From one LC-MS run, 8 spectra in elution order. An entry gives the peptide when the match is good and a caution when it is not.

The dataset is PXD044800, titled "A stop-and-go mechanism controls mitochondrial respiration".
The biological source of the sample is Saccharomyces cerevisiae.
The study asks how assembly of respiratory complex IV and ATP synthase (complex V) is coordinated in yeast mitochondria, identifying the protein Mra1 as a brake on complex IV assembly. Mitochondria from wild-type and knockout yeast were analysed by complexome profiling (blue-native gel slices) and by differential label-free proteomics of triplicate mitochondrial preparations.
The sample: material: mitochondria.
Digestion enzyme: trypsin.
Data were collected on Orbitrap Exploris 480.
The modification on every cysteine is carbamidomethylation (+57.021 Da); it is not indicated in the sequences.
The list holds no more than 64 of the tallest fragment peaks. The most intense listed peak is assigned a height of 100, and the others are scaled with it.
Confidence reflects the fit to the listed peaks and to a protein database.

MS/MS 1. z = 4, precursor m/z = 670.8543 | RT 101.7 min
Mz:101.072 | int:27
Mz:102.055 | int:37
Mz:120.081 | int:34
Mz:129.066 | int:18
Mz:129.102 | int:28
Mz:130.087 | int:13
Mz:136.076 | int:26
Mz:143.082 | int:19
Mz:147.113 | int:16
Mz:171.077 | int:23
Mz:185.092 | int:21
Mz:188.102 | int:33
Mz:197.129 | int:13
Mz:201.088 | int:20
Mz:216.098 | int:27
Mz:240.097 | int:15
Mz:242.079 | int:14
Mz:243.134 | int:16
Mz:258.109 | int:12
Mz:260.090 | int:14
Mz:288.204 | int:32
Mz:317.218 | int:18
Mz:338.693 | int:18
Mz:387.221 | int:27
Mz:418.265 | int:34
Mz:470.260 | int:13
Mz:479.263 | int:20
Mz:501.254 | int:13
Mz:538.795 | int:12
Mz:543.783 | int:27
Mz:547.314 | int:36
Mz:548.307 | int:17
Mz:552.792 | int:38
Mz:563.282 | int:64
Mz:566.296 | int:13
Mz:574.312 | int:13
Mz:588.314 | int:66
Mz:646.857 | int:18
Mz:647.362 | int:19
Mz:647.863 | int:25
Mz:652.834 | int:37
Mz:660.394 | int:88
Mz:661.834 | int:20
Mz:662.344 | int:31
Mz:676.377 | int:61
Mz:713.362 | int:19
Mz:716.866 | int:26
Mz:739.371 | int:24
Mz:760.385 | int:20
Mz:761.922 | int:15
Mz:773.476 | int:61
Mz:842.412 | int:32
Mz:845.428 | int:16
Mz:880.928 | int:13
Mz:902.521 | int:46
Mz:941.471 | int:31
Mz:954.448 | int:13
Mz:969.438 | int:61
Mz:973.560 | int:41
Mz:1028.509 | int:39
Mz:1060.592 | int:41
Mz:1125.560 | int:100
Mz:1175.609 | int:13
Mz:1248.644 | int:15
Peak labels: none
Putative peptide: no reliable match
Observed mass: 2679.388 Da

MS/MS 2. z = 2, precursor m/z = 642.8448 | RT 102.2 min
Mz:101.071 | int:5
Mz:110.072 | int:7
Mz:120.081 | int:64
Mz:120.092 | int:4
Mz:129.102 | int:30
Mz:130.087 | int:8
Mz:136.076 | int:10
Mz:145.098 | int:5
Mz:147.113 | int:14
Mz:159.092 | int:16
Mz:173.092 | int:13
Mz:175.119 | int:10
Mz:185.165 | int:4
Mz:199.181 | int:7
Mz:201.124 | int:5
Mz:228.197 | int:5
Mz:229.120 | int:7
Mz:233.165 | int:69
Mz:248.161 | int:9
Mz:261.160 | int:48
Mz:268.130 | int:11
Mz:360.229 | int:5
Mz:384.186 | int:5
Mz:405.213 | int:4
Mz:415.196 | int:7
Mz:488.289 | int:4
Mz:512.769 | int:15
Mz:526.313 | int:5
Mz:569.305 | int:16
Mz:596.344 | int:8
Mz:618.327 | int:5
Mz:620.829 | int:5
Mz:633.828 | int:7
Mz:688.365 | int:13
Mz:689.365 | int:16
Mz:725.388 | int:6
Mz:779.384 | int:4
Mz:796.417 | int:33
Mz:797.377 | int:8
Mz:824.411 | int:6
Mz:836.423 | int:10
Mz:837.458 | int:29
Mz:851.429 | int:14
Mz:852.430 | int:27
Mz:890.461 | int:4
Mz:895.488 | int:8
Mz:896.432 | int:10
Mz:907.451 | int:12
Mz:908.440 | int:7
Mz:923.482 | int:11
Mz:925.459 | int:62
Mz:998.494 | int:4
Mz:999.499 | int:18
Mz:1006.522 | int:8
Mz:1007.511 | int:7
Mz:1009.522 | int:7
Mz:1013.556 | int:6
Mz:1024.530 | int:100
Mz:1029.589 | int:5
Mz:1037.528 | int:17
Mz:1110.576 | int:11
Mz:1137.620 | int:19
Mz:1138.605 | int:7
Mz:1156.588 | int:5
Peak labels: 120.081 imm(F), 129.102 y1-H2O, 130.087 y1-NH3, 147.113 y1, 201.124 VE-CO internal, 229.120 VE internal, 233.165 a2, 248.161 y2, 261.160 b2, 360.229 b3, 512.769 y9(2+), 569.305 y10(2+), 725.388 y6, 779.384 y7-NH3, 796.417 y7, 824.411 b7, 895.488 a8, 907.451 y8-H2O, 908.440 y8-NH3, 923.482 b8, 925.459 y8, 1006.522 y9-H2O, 1007.511 y9-NH3, 1024.530 y9, 1037.528 b9, 1137.620 y10
Putative peptide: FLVEAELVNTK + a sodium ion in place of a proton (+21.982 Da) (site open) (90%)
Protein match: Mitochondrial inner membrane m-AAA protease component YTA10 (AFG3, P39925); Location: 172-182; Observed mass: 1283.675 Da

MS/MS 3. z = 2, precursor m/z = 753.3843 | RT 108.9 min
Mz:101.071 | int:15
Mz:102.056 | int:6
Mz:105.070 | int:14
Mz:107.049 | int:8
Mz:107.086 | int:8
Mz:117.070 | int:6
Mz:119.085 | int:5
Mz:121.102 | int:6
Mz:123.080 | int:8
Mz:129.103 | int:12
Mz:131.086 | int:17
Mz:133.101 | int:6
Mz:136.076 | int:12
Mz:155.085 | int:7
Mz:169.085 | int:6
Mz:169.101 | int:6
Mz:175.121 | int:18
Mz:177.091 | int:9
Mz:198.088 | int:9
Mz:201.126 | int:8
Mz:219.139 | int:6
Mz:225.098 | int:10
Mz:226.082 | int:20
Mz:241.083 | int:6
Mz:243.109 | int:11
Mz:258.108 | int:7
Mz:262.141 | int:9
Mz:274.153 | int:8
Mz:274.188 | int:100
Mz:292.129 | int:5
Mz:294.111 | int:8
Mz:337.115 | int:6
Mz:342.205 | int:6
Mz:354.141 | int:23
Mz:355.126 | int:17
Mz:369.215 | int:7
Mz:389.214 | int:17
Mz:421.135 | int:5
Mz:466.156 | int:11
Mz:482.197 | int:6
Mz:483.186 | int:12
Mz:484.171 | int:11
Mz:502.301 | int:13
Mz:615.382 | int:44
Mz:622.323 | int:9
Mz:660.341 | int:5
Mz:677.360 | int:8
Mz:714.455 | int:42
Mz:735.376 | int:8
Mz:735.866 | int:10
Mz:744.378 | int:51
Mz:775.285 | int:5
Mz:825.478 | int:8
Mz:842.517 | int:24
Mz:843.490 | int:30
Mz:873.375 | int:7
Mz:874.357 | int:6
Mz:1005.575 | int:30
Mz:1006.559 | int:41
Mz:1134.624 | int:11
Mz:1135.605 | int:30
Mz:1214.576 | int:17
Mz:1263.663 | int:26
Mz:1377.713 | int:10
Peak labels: 101.071 a1, 102.056 imm(E), 136.076 imm(Y), 175.121 y1, 225.098 b2-H2O, 226.082 b2-NH3, 243.109 b2, 274.188 y2, 292.129 YQ internal, 342.205 LLD internal, 354.141 b3-H2O, 355.126 b3-NH3, 389.214 y3, 483.186 b4-H2O, 484.171 b4-NH3, 502.301 y4, 615.382 y5, 714.455 y6, 744.378 precursor-H2O(2+), 775.285 b6-NH3, 825.478 y7-NH3, 842.517 y7, 873.375 b7-H2O, 874.357 b7-NH3, 1005.575 y8, 1134.624 y9, 1214.576 b10-H2O, 1263.663 y10, 1377.713 y11
Putative peptide: QNQ(deam)EYQVLLDVR (85%); else QNQEYQ(deam)VLLDVR (10%)
Localization is not certain.
Molecular formula: C65H104N18O23; Observed mass: 1504.754 Da

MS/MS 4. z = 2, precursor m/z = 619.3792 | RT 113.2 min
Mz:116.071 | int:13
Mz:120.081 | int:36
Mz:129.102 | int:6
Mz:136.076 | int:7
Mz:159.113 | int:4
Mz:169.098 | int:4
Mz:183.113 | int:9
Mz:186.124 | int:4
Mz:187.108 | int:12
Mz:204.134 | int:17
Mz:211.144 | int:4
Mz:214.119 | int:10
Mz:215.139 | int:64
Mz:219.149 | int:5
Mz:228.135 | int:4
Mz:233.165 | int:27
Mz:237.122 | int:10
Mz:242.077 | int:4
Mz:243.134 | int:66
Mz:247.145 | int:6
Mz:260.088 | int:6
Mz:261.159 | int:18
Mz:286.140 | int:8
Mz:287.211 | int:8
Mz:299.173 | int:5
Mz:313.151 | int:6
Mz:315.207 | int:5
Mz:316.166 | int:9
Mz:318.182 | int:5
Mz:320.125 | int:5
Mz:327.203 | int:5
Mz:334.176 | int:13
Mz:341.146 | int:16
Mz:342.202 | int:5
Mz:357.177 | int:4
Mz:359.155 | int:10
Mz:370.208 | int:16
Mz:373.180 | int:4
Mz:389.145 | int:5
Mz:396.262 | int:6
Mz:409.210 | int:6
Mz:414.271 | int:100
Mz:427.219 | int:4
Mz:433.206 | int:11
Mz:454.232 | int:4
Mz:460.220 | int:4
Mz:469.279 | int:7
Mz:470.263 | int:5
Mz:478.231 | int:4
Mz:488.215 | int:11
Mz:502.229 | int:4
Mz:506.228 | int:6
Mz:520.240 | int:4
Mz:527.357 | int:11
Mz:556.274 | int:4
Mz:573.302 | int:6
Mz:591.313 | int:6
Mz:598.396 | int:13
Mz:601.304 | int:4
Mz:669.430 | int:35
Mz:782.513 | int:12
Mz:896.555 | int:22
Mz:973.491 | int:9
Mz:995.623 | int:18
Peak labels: 129.102 y1-H2O, 186.124 y2-H2O, 187.108 y2-NH3, 204.134 y2, 211.144 IP internal, 214.119 VN internal, 215.139 a2, 228.135 NL internal, 243.134 b2, 299.173 NLA internal, 327.203 VNL internal, 342.202 b3, 357.177 E(me)VN internal, 370.208 NLAA internal, 396.262 y4-H2O, 414.271 y4, 470.263 E(me)VNL internal, 527.357 y5, 598.396 y6, 669.430 y7, 782.513 y8, 896.555 y9, 995.623 y10
Putative peptide: VE(me)VNLAAIPLGK (90%)
Molecular formula: C57H100N14O16; Protein match: Cytochrome b-c1 complex subunit Rieske, mitochondrial (RIP1, P08067); Location: 94-105; Observed mass: 1236.744 Da

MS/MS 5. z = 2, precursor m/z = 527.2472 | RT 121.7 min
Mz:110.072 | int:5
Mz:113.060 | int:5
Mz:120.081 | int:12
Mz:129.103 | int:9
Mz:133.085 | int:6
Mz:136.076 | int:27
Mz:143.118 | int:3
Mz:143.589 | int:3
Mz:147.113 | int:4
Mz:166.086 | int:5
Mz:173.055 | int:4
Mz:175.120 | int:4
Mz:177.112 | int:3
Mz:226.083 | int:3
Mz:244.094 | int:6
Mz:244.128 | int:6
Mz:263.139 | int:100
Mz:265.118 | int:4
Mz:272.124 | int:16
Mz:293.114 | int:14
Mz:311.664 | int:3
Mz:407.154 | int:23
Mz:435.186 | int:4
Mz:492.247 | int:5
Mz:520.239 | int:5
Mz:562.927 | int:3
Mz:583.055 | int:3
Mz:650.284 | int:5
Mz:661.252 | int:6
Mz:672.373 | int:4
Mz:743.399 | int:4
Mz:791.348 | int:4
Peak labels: 120.081 imm(F), 136.076 imm(Y), 166.086 y1, 173.055 b2, 226.083 EN-H2O internal, 244.094 EN internal, 244.128 a3, 263.139 y2, 265.118 YE-CO internal, 272.124 b3, 293.114 YE internal, 407.154 YEN internal, 435.186 b4, 520.239 YENI internal, 661.252 b6-NH3, 791.348 b7
Putative peptide: DGVYENIPF (99%)
Molecular formula: C49H68N10O16; Protein match: Cytochrome c oxidase subunit 8, mitochondrial (COX8, P04039); Location: 32-40; Observed mass: 1052.480 Da; Specificity: one end was not made by the enzyme

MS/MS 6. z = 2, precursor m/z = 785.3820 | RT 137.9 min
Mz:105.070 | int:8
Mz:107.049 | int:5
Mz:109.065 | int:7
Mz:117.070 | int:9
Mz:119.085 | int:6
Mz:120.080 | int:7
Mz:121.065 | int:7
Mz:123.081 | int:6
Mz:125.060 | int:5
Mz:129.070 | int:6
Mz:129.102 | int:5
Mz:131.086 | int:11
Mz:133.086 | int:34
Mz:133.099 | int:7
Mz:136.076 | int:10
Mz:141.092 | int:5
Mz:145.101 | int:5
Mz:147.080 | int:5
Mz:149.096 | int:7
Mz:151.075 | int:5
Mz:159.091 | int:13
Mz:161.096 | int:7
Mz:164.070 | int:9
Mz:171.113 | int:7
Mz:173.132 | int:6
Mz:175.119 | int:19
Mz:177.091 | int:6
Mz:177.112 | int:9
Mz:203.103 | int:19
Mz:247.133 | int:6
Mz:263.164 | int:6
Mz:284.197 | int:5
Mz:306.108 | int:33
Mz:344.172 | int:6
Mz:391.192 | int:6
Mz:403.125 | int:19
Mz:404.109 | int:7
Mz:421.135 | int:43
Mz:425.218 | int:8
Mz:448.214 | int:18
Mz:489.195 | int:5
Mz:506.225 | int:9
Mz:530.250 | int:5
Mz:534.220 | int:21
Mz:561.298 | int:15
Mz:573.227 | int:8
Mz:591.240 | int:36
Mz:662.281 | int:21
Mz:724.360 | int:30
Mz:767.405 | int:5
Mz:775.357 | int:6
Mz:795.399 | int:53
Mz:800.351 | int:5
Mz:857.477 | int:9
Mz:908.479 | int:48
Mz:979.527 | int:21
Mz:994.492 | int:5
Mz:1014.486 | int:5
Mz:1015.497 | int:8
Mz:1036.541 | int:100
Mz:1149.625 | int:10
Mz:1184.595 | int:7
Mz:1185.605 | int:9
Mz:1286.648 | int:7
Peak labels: 136.076 imm(Y), 164.070 a1, 171.113 LG internal, 175.119 y1, 306.108 b2, 391.192 y3, 403.125 b3-H2O, 404.109 b3-NH3, 421.135 b3, 448.214 y4, 506.225 a4, 534.220 b4, 561.298 y5, 573.227 b5-H2O, 591.240 b5, 662.281 b6, 724.360 y6, 775.357 b7, 795.399 y7, 908.479 y8, 979.527 y9, 1036.541 y10, 1149.625 y11
Putative peptide: (fo)-YNDLGALAYLGSER (90%)
Molecular formula: C69H104N18O24; Protein match: Rotenone-insensitive NADH-ubiquinone oxidoreductase, mitochondrial (NDI1, P32340); Location: 441-454; Observed mass: 1568.749 Da

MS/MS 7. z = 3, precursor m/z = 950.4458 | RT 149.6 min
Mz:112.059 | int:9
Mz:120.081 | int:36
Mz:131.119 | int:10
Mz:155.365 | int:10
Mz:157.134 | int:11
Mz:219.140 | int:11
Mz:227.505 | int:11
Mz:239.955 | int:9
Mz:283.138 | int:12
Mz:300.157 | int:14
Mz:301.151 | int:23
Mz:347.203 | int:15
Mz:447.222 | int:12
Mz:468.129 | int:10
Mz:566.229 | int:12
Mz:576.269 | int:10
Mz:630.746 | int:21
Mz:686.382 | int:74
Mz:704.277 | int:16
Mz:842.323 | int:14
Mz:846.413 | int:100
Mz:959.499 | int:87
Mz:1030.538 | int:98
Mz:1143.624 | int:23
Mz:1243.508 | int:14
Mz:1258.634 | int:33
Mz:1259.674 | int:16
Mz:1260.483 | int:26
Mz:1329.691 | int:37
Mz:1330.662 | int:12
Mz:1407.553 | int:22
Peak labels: 120.081 imm(F), 283.138 b3-H2O, 300.157 LAD internal, 301.151 b3, 347.203 y3, 447.222 FLAD internal, 686.382 y6, 842.323 b8, 846.413 y7, 959.499 y8, 1030.538 y9, 1143.624 y10, 1258.634 y11, 1260.483 b12, 1329.691 y12, 1407.553 b13
Putative peptide: NSVYM(diox)GSAAM(ox)AEFLADIALCPLEATR (35%); else none of these (65%)
Observed mass: 2848.316 Da

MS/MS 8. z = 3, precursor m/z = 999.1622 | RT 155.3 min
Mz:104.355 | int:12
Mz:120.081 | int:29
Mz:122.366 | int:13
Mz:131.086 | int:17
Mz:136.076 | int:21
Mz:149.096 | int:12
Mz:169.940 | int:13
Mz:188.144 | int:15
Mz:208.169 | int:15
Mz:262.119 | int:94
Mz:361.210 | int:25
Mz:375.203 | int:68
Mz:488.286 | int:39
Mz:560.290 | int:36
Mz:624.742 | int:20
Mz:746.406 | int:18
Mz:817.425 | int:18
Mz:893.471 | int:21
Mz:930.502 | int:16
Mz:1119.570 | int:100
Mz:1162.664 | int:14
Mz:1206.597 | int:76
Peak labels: 120.081 imm(F), 136.076 imm(Y), 262.119 b2, 361.210 y3, 375.203 b3, 488.286 b4, 560.290 y10(2+), 746.406 y7, 893.471 y8, 930.502 b8, 1119.570 y10, 1206.597 y11
Putative peptide: FNILLDDVSITYM(ox)TFSPEFTNAVE(me)AK (40%); else none of these (60%)
Observed mass: 2994.465 Da